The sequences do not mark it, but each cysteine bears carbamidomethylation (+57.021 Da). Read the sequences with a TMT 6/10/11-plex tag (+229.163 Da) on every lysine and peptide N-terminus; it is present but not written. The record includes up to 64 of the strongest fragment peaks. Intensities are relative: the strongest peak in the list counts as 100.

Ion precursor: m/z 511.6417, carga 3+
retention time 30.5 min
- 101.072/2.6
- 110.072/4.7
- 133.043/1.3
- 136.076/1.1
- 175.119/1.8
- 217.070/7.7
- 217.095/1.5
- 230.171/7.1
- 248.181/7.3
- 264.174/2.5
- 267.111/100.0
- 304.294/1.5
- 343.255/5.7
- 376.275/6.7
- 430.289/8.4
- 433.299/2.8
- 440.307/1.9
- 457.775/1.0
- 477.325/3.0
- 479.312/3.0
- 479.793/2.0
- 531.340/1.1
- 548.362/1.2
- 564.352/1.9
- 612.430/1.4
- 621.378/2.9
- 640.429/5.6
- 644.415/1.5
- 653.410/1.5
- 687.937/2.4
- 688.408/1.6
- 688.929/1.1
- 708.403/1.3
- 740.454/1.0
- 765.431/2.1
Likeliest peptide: SLPLQGSGSTK - very strong
PTMs: only the fixed ones | Chemical formula: C61[13C]8H119N15[15N]2O21 | Precursor mass error: +3.7 ppm | Bond coverage: 8 of 10 | Protein match: A-kinase anchoring protein 9 (Akap9, A0A0G2K548) | Protein's organism: Rattus norvegicus | Neutral mass: 1531.903 Da | Order not shown by the fragments: S1-L2, P3-L4
Matched peaks: 101.072 is imm Q; 230.171 is cleaved tag; 376.275 is y_1; 430.289 is b_2; 477.325 is y_2; 564.352 is y_3; 612.430 is a_4; 621.378 is y_4; 640.429 is b_4; 708.403 is y_5; 765.431 is y_6

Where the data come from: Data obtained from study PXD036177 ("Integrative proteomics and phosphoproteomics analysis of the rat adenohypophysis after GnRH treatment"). Organism(s): Rattus norvegicus. Recorded for this sample: material: adenohypophysis; multiplexed conditions: negative control and GnRH (gonadorelin) treated. Digestion protease: trypsin. Setup: Q Exactive HF, HCD.